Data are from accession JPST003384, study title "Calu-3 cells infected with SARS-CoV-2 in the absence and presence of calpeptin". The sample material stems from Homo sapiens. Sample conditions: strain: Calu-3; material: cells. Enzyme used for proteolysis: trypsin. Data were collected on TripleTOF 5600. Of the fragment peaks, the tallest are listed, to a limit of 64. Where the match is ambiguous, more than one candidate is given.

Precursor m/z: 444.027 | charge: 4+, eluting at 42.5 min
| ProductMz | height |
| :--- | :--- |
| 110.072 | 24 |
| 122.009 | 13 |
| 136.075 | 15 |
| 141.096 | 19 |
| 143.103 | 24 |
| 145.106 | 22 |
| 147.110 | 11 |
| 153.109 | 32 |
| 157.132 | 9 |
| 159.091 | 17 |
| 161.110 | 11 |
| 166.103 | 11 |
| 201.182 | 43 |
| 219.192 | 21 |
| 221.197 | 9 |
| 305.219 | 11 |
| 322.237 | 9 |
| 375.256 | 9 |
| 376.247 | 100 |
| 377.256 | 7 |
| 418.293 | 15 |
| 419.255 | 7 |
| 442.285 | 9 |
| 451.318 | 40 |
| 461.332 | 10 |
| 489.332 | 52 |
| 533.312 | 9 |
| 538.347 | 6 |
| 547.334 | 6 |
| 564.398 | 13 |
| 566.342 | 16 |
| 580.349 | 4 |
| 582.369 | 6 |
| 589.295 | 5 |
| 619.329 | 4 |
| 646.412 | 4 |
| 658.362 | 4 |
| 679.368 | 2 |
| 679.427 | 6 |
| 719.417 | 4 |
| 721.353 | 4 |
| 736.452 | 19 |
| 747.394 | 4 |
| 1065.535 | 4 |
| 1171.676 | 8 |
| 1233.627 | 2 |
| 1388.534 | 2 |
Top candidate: (+304.21)-ALLALNHGLDK(+304.21) [99%]
Chemical formula: C66[13C]14H137N21[15N]2O21; Calculated monoisotopic mass: 1772.0770 Da; Share of listed intensity explained: 41%; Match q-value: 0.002; Source protein: Stromal interaction molecule 1 (STIM1, Q13586); Protein's organism: Homo sapiens; Neutral mass: 1772.079 Da
Annotated peaks: y1 at 451.318 | y2 at 566.342 | y3 at 679.427 | y4 at 736.452 | y8 at 1171.676 | b1 at 376.247 | b2 at 489.332 | y4-NH3 at 719.417 | a2 at 461.332 | H immonium at 110.072